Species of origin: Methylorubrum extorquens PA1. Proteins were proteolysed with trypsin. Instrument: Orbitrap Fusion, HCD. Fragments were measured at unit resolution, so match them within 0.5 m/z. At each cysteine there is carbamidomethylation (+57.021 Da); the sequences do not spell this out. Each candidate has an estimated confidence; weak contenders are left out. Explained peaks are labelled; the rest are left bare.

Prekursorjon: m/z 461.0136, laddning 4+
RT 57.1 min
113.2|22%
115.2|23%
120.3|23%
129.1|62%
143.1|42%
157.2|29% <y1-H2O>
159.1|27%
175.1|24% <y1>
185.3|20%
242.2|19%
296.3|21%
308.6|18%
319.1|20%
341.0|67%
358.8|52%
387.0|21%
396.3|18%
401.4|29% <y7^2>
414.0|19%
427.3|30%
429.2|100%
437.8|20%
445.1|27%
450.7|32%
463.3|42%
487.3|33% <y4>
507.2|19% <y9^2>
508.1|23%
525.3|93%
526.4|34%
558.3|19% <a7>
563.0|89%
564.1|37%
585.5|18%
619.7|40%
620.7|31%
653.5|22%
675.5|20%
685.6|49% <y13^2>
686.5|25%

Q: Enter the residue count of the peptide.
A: 18 residues long.

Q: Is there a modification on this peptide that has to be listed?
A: No, nothing to report.

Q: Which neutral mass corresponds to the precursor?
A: That works out to 1840.025 Da: (m/z − 1.00728) × 4.

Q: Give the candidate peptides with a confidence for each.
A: GMGLIGGIEIVADKPSKR
ID confidence: 99%

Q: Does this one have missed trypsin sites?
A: 1 left uncut: after K17.

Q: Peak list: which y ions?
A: y1, y4, y7, y9 and y13.

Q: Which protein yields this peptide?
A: Aminotransferase class III-fold pyridoxal phosphate-dependent enzyme (KEC54_16230, A0AAX3W9N1), residues 373 to 390 (not unique: other genes encoding it, 2).